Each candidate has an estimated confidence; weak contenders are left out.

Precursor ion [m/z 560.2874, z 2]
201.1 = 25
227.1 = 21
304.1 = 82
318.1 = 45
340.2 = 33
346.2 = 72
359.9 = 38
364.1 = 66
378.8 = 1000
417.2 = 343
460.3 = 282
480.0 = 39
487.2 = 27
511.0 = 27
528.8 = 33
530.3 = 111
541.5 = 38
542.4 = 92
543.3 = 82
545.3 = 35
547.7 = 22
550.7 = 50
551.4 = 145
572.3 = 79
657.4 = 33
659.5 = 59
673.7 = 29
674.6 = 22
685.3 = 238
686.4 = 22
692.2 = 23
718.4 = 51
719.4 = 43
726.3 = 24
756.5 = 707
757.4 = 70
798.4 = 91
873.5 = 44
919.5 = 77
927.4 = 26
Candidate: EAYPEILER
ID confidence: high, 99%
Molecular formula: C50H78N12O17 | Mass error: -0.5 ppm | Cleavages seen: 6 of 8 | Measured neutral mass: 1118.560 Da | Residues whose order the peaks leave open: E1-A2, E8-R9
Matched peaks: b2 201.1, y2 304.1, b3-H2O 346.2, b3 364.1, y6 2+ 378.8, y3 417.2, y7 2+ 460.3, y4 530.3, parent-H2O 2+ 551.4, b5-H2O 572.3, y5 659.5, b6-H2O 685.3, b6-H2O isotope 686.4, y6 756.5, y6 isotope 757.4, b7-H2O 798.4, y7 919.5, b8-H2O 927.4

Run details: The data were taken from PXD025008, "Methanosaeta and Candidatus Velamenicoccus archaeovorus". Recorded for this sample: run type: fraction series; organism: Methanosaeta and Candidatus Velamenicoccus archaeovorus (enrichment culture); material: cells; medium: methanogenic medium with limonene as carbon source; extract: 10 000 S pellet (10kS cells); fraction: gel slice 02. Protease for the digest: trypsin. Fragment spectra were generated by CID and measured on LTQ Orbitrap Velos. MS2 resolution: low (0.5 m/z tolerance).